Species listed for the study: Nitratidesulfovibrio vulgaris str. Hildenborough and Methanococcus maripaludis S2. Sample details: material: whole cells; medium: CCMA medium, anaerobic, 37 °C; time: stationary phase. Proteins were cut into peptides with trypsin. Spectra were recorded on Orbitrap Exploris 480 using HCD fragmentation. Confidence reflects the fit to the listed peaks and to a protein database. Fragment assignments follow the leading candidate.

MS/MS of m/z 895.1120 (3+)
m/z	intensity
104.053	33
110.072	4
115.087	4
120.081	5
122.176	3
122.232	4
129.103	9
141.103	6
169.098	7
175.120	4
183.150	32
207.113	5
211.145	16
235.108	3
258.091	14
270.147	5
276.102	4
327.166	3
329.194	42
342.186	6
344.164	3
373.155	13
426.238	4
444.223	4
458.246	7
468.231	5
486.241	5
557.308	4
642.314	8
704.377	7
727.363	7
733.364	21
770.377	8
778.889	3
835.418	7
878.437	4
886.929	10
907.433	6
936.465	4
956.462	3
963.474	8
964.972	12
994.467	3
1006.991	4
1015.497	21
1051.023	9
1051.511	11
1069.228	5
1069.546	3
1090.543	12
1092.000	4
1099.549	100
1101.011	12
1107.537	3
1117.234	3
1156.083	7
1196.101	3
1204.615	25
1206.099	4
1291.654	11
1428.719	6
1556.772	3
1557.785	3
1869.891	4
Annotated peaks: {"175.120": "y1 +R", "329.194": "y3 +GP", "444.223": "y4 +D", "557.308": "y5 +L", "704.377": "y6 +F", "835.418": "y7 +M", "963.474": "y8 +Q", "1204.615": "y10 +LQ", "1291.654": "y11 +S", "1428.719": "y12 +H", "1556.772": "y13 +Q", "778.889": "y13^2", "886.929": "y15^2 +TD", "936.465": "y16^2 +V", "964.972": "y17^2 +G", "1015.497": "y18^2 +T", "1051.023": "y19^2 +A", "1099.549": "y20^2 +P", "1156.083": "y21^2 +L", "276.102": "b3 +GSM", "373.155": "b4 +P", "486.241": "b5 +L", "770.377": "y13-NH3^2", "956.462": "y17-NH3^2", "1006.991": "y18-NH3^2", "1090.543": "y20-H2O^2", "1196.101": "y22-NH3^2", "258.091": "b3-H2O", "468.231": "b5-H2O", "458.246": "a5", "141.103": "int. PA-CO", "169.098": "int. PA", "183.150": "int. PL-CO", "211.145": "int. PL", "270.147": "int. PAT", "327.166": "int. PATG", "342.186": "int. MPL", "426.238": "int. PATGV", "104.053": "imm M", "110.072": "imm H", "120.081": "imm F", "1557.785": "y13 M+1"}
Hits: {"GSMPLPATGVTDQHSLQQMFLDGPR": 0.99}
Monoisotopic mass: 2682.2894 Da; Share of listed intensity explained: 79%; Backbone bonds with an ion: 19 of 24; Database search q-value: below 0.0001; Protein: Glucose-6-phosphate isomerase (pgi, Q725H4); Measured neutral mass: 2682.314 Da